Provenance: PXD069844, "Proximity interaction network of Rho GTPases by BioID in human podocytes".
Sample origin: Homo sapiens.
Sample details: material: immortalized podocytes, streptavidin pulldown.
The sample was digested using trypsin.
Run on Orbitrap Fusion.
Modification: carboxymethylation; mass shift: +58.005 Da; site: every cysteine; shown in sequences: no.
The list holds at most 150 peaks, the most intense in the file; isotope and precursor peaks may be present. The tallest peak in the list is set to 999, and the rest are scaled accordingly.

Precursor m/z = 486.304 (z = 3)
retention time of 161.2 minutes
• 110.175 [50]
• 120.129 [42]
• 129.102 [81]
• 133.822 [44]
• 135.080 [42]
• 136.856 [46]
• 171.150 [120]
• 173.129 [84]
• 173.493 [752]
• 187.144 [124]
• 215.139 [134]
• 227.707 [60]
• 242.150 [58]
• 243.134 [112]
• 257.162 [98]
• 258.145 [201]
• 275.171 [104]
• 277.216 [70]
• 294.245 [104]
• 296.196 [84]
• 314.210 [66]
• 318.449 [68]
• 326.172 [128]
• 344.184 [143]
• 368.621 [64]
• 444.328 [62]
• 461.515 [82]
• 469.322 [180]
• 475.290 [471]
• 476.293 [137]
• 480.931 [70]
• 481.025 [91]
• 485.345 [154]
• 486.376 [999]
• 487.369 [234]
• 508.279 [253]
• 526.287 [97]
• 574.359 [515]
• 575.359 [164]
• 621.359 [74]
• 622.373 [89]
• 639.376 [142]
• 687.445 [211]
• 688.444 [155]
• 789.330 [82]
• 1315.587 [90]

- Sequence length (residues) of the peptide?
  Its length is 13 residues.

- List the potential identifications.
  LETILSLLVSLQK
Confidence: 99%
Alternative assignments: -

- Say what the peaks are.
  - 129.102: y1-H2O
- 215.139: a2
- 242.150: internal-LQ
- 243.134: b2
- 257.162: y2-H2O
- 258.145: y2-NH3
- 275.171: y2
- 314.210: internal-ILS
- 326.172: b3-H2O
- 344.184: b3
- 475.290: y4
- 476.293: y4 isotope
- 574.359: y5
- 575.359: y5 isotope
- 639.376: b6-H2O
- 687.445: y6
- 688.444: y6 isotope